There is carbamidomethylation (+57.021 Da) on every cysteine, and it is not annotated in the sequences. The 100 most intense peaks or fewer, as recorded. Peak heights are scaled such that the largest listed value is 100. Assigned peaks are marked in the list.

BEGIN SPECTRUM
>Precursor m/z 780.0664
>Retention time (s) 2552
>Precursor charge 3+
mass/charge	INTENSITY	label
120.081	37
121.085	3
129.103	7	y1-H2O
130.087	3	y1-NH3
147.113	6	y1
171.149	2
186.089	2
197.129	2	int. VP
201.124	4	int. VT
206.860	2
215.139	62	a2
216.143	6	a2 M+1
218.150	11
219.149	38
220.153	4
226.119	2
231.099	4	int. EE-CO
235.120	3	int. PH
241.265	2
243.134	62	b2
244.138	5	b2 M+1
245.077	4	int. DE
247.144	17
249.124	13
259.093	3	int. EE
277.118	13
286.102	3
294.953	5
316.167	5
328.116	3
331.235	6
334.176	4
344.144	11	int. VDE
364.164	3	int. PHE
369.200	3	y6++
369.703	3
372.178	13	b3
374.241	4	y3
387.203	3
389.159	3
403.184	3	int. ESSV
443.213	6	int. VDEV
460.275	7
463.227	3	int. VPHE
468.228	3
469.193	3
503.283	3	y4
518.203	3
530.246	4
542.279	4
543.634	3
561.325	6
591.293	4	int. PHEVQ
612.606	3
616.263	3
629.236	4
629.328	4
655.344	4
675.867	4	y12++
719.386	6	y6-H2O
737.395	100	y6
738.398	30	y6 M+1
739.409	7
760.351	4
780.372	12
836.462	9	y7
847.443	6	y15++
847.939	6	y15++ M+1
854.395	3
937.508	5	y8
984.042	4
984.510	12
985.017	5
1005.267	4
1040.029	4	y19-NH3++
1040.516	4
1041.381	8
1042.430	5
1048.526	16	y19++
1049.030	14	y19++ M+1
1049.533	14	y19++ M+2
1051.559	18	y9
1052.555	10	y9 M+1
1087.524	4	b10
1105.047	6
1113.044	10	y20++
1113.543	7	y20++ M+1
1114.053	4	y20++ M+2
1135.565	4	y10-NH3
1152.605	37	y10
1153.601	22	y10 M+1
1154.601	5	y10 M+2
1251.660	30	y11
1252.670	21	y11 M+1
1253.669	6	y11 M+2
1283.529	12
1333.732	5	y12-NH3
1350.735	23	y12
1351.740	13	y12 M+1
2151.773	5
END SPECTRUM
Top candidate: IEESSVDEVVVTNTVPHEVQK
Est. probability: 99%
Mods: none | Precursor error: +3.2 ppm | Source protein: Phosphoribosyl pyrophosphate synthase-associated protein 1 (PRPSAP1, Q14558) | Species: Homo sapiens | Measured neutral mass: 2337.177 Da | Order not fixed by the main ion series: S4-V6, D7-V9, P16-H17, V19-Q20

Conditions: The sample under study is from Homo sapiens. Acquired with HCD fragmentation.